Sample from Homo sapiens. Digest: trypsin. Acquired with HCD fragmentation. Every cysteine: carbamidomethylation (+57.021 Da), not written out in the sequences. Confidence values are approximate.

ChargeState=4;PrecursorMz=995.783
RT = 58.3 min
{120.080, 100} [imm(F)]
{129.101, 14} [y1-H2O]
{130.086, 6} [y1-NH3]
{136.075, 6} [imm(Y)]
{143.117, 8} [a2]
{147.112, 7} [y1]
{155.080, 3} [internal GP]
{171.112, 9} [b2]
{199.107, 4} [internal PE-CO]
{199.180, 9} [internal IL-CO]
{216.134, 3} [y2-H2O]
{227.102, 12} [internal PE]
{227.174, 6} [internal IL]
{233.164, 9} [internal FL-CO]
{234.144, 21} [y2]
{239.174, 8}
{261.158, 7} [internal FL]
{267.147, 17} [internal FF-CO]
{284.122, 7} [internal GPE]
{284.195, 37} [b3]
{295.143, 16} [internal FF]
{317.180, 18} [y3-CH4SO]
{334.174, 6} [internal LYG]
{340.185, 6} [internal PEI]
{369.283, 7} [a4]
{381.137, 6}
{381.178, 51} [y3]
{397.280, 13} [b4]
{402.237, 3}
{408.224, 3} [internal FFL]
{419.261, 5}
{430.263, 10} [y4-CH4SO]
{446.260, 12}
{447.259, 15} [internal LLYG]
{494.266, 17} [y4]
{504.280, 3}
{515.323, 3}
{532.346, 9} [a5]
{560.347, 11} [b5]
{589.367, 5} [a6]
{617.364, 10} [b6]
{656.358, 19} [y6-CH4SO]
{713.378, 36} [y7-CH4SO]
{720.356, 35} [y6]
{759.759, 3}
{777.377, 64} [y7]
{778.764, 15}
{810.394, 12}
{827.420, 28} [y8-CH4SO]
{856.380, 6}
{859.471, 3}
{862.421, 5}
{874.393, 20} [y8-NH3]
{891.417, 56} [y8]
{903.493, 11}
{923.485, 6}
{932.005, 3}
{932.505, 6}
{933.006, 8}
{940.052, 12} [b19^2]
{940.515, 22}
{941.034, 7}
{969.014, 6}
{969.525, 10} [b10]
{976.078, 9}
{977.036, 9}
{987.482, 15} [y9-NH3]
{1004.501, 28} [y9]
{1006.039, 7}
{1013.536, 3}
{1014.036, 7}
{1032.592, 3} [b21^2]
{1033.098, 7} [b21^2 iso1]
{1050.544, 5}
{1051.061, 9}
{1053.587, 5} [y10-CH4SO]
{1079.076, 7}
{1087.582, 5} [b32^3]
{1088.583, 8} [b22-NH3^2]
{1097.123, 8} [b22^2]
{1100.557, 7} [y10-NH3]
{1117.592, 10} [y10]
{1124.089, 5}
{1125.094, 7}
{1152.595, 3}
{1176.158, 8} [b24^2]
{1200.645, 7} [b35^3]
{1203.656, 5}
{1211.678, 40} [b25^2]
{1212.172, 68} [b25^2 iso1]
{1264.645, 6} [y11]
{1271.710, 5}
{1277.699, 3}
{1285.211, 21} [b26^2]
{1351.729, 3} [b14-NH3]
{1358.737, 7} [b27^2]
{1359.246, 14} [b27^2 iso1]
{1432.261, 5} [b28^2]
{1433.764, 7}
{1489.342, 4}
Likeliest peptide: GILLYGPPGTGKTLIARAVANETGAFFFLINGPEIM[+15.9949]SK [0.99]
Calculated monoisotopic mass: 3979.1281 Da; Matched intensity: 81%; Protein: Transitional endoplasmic reticulum ATPase (VCP, P55072); Protein positions: 240-277; Organism: Homo sapiens